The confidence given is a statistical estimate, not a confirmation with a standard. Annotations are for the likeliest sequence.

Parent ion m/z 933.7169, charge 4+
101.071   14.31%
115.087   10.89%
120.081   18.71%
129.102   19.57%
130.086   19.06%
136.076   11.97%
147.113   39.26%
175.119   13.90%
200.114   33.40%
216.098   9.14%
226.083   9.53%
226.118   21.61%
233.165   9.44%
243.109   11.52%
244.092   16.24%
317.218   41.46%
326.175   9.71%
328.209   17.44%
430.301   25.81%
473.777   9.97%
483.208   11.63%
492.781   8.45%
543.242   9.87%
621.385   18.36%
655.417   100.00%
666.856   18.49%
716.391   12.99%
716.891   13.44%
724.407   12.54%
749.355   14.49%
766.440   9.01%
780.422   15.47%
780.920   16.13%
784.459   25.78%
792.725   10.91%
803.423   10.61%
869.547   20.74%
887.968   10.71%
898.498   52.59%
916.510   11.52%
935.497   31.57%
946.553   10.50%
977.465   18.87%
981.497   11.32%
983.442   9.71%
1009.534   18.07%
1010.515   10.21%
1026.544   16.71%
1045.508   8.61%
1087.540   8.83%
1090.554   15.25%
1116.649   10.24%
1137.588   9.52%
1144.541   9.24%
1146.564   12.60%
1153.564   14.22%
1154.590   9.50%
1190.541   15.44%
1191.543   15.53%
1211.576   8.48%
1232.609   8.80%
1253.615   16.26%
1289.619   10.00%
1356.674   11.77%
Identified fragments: y1 +K at 147.113, y3 +GL at 317.218, y4 +L at 430.301, y6 +PQ at 655.417, y7 +E at 784.459, y8 +N at 898.498, y12 at 1356.674, b1 +(carb)-R at 200.114, b2 +K at 328.209, b5 +PPV at 621.385, b8 +PLD at 946.553, b8²⁺ at 473.777, b11²⁺ +WAE at 666.856, b12²⁺ +V at 716.391, b13²⁺ +Q at 780.422, b15²⁺ +SQ at 887.968, b18²⁺ +GEE at 1045.508, b21³⁺ +TNA at 792.725, b23²⁺ +SD at 1289.619, y1-H2O at 129.102, y1-NH3 at 130.086, y7-H2O at 766.440, y9-NH3 at 1009.534, y10-NH3 at 1137.588, b19-NH3²⁺ at 1087.540, b20-NH3²⁺ at 1144.541, int QS at 216.098, int PQ at 226.118, int QN at 243.109, int DQ at 244.092, imm. Q at 101.071, b12²⁺ M+1 at 716.891, b13²⁺ M+1 at 780.920
Match: (carb)-RKPPVPLDWAEVQSQGEETNASDQQNEPQLGLK (0.99)
Modified residues: carbamylation on the N-terminus
Theoretical neutral mass: 3730.8187 Da
Precursor mass error: +5.3 ppm
Bonds covered: 17 of 32
Protein's organism: Homo sapiens
Precursor neutral mass: 3730.838 Da
Order not fixed by the main ion series: P3-V5, P6-D8, W9-E11, S14-Q15, G16-E18, T19-A21, S22-D23, P28-Q29, G31-L32

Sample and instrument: In terms of species, the sample is from Homo sapiens. Sample details: material: cell line; strain: KURAMOCHI. Protein cleavage by trypsin. Fragmentation used: HCD.